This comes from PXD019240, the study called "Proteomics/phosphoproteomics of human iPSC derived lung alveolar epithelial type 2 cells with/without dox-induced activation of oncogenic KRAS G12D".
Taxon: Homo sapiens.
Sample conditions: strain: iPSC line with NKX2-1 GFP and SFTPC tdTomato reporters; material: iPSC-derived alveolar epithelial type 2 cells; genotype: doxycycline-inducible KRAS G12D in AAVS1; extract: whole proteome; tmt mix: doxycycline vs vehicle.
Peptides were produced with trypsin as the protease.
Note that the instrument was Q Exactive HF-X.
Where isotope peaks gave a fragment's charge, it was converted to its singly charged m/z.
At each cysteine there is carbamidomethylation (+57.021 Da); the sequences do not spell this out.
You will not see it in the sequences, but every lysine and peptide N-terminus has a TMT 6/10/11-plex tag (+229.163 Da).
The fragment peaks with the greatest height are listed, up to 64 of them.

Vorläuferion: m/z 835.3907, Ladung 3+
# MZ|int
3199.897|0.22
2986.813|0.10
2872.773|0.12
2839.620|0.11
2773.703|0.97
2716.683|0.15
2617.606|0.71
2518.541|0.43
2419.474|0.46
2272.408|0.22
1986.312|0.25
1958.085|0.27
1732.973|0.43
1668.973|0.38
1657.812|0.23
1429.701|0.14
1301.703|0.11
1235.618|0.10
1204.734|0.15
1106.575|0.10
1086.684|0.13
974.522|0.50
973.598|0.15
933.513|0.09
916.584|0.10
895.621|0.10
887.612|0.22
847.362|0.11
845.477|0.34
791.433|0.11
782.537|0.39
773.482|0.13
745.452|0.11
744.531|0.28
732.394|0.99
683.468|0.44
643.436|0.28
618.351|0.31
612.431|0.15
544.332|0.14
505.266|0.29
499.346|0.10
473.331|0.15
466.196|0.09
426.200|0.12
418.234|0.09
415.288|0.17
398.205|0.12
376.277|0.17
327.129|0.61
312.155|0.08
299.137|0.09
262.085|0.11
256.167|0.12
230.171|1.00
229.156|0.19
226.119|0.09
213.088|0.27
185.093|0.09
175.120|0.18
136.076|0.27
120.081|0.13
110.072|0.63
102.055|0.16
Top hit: FWEVISDEHGIDPTGTYHGD
Confidence: tentative
Measured neutral mass: 2503.150 Da
Matched peaks: {"imm. E": 102.055, "imm. H": 110.072, "imm. F": 120.081, "imm. Y": 136.076, "intact tag": 230.171, "b4": 791.433, "y8": 847.362, "b7": 1106.575, "b8": 1235.618, "b10": 1429.701, "b12": 1657.812}